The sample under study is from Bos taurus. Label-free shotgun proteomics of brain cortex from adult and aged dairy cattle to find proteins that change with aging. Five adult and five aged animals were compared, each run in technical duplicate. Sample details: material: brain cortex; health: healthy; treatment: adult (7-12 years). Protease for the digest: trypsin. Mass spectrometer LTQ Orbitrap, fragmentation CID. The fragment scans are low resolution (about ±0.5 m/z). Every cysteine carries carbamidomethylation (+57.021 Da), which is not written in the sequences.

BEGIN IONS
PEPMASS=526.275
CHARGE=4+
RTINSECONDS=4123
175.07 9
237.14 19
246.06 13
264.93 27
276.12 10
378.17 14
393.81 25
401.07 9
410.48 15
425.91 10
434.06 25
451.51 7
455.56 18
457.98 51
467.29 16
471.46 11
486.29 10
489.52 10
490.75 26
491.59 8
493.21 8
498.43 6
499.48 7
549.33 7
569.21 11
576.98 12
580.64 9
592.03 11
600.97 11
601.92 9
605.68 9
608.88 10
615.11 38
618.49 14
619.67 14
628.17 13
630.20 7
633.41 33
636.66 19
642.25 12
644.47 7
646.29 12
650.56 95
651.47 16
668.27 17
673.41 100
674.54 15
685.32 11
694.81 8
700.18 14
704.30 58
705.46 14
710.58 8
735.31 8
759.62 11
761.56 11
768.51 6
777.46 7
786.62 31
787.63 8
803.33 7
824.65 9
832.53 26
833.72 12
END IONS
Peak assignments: y1 +R (175.07); y2 +A (246.06); y5 +EEE (633.41); y6 +A (704.30); y7 +V (803.33); y11++ (618.49); b5 (569.21); b7 +QA (768.51); b11++ (615.11); b12++ +A (650.56); b13++ +V (700.18); b14++ +A (735.31); y6 13C (705.46)
Candidate peptides:
1) LRGIEQAVHSHAVAEEEAR (confidence 99%)
PTMs: none
Formula: C88H144N30O30
Cleavages seen: 9 of 18
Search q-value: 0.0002
Taxon: Bos taurus
Neutral mass: 2101.071 Da